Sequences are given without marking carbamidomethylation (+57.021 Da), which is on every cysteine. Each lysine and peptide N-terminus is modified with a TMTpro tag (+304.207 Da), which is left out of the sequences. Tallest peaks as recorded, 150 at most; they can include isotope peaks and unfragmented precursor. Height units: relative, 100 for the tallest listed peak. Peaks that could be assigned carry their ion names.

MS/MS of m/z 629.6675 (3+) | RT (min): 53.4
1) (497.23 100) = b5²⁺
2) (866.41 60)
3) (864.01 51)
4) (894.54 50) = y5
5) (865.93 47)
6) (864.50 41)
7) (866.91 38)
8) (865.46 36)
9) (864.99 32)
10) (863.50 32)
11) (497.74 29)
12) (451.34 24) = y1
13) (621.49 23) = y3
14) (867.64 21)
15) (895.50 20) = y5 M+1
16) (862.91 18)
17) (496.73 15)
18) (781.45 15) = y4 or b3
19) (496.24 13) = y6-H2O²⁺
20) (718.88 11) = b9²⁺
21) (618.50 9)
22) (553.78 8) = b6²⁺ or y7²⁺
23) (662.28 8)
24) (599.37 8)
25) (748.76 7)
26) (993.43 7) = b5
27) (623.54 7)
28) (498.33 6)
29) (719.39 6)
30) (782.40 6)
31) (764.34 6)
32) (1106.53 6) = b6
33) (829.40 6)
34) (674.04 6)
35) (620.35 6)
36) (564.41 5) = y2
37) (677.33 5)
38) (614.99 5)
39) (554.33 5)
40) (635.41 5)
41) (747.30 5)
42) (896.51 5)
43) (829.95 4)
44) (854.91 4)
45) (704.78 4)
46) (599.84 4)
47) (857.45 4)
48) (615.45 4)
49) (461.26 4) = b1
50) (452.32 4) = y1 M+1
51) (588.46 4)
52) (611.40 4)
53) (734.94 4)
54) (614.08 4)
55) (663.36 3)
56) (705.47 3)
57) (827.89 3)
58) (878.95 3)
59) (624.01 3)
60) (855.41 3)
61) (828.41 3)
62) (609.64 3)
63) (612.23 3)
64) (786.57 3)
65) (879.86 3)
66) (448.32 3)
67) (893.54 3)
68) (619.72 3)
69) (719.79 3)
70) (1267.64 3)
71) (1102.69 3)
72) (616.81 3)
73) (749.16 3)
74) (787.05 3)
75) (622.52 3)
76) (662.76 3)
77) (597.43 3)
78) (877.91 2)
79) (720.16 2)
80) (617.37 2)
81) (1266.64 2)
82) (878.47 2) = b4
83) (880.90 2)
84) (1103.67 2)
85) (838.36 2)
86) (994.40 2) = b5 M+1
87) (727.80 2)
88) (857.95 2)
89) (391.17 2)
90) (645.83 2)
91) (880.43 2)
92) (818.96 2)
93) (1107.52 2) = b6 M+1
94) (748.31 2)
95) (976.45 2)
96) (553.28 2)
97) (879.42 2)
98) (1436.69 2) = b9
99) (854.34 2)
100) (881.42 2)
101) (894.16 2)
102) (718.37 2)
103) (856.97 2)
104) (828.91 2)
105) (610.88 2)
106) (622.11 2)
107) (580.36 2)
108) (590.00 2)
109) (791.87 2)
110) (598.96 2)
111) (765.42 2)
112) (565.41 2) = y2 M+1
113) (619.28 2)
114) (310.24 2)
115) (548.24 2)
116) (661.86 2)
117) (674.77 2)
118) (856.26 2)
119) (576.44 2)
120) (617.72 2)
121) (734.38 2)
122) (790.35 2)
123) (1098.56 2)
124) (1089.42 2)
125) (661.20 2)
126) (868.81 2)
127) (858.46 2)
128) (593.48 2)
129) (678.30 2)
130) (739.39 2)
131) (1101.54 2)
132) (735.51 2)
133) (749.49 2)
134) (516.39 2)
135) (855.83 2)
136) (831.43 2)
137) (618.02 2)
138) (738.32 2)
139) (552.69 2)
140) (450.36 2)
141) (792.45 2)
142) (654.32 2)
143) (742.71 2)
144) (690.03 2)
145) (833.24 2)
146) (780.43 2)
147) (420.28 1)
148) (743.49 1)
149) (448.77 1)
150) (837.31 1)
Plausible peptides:
1. RCCPDICGIK - near certain
PTMs: only the fixed ones
Chemical formula: C66[13C]14H137N19[15N]4O22S3
Calculated mass: 1885.9822 Da
Precursor mass error: -0.8 ppm
Share of listed intensity explained: 28%
Bond coverage: 7 of 9
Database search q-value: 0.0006

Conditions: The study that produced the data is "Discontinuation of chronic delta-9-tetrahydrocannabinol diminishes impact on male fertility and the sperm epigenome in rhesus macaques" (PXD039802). Derived from Macaca mulatta. Proteins were cut into peptides with trypsin. Data acquired on Orbitrap Fusion. Fragment masses are of low resolution, good to about 0.5 m/z.